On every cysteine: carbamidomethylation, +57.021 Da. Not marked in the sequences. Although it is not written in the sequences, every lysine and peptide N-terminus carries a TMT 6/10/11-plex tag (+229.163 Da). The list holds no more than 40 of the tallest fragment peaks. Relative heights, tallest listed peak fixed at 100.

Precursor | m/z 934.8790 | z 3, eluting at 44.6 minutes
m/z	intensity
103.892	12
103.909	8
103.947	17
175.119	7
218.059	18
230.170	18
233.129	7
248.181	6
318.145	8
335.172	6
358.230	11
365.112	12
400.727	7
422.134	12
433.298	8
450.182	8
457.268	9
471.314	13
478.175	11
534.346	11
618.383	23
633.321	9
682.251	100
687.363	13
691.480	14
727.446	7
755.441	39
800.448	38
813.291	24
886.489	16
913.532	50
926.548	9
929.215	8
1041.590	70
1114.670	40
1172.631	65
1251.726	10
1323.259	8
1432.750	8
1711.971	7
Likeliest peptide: NLKPIKPMQFLGDEETVR (60%)
Precursor neutral mass: 2801.615 Da
Explained peaks: 175.119 = y(1); 230.170 = tag ion; 633.321 = y(5); 691.480 = b(6)^2; 929.215 = prec-NH3^3
Further peaks fit a co-eluting peptide: QLFHPEQLITGK, 2+, precursor 935.06. Ions: 433.298 = y(2); 471.314 = b(2); 534.346 = y(3); 618.383 = b(3); 755.441 = b(4); 1114.670 = y(8); 1251.726 = y(9)

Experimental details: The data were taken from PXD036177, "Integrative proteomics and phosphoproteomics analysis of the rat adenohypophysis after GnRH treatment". The biological material was derived from Rattus norvegicus. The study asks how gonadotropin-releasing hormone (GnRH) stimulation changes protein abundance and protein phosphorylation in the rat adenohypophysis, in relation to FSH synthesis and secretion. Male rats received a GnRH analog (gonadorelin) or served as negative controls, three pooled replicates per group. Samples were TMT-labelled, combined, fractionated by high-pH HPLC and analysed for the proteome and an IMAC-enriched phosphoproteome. Experimental condition: material: adenohypophysis; multiplexed conditions: negative control and GnRH (gonadorelin) treated. The proteins were cleaved with trypsin. Tandem mass spectra were obtained on Q Exactive HF by means of HCD fragmentation.